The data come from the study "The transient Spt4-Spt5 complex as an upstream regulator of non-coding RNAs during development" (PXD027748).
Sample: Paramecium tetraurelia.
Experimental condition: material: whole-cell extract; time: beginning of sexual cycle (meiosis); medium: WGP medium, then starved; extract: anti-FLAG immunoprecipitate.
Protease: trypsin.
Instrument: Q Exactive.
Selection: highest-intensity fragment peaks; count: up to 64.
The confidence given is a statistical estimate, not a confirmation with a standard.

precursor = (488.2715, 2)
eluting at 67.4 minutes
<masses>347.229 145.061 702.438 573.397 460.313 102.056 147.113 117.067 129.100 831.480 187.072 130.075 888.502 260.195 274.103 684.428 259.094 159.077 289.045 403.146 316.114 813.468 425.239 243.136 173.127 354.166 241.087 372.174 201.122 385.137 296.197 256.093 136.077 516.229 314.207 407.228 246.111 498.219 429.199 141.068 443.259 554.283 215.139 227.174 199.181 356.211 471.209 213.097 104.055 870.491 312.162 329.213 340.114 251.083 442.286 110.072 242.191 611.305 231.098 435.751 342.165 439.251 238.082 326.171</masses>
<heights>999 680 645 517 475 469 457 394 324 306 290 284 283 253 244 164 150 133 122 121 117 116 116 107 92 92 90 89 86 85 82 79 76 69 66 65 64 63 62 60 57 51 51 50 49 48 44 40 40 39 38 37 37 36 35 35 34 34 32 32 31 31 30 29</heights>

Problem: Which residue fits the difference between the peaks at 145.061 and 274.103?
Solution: They sit 129.042 apart, and that matches glutamate (E) (residue mass 129.043).

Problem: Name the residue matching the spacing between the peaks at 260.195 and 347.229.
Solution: The peaks are 87.034 apart, matching serine (S) with residue mass 87.032.

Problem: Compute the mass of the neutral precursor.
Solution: A neutral mass of 974.528 Da follows from (m/z − 1.00728) × 2.

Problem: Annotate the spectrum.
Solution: 147.11 y1+ +K, 260.20 y2+ +L, 347.23 y3+ +S, 460.31 y4+ +I, 573.40 y5+ +L, 702.44 y6+ +E, 831.48 y7+ +E, 888.50 y8+ +G, 145.06 b2+ +SG, 274.10 b3+ +E, 403.15 b4+ +E, 516.23 b5+ +L, 684.43 y6-H2O+, 813.47 y7-H2O+, 870.49 y8-H2O+, 435.75 y8-H2O++, 256.09 b3-H2O+, 385.14 b4-H2O+, 498.22 b5-H2O+, 611.31 b6-H2O+, 117.07 a2+, 246.11 a3+, 159.08 internal-GE-CO, 173.13 internal-IS-CO, 187.07 internal-GE, 199.18 internal-LI-CO, 201.12 internal-IS, 215.14 internal-EL-CO, 227.17 internal-LI, 231.10 internal-EE-CO, 243.14 internal-EL, 259.09 internal-EE, 296.20 internal-LIS-H2O, 314.21 internal-LIS, 316.11 internal-GEE, 354.17 internal-EEL-H2O, 372.17 internal-EEL, 429.20 internal-GEEL, 102.06 immonium E

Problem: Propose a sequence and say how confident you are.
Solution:
1) SGEELISLK - 99%

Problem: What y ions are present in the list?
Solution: y1, y2, y3, y4, y5, y6, y7 and y8.

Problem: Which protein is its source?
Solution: Histidine kinase/HSP90-like ATPase domain-containing protein (GSPATT00027802001, A0BE04), residues 446 to 454; the same sequence is also encoded elsewhere (other genes: 1).

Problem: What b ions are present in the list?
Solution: b2, b3, b4 and b5.

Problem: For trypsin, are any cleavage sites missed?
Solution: Count: 0.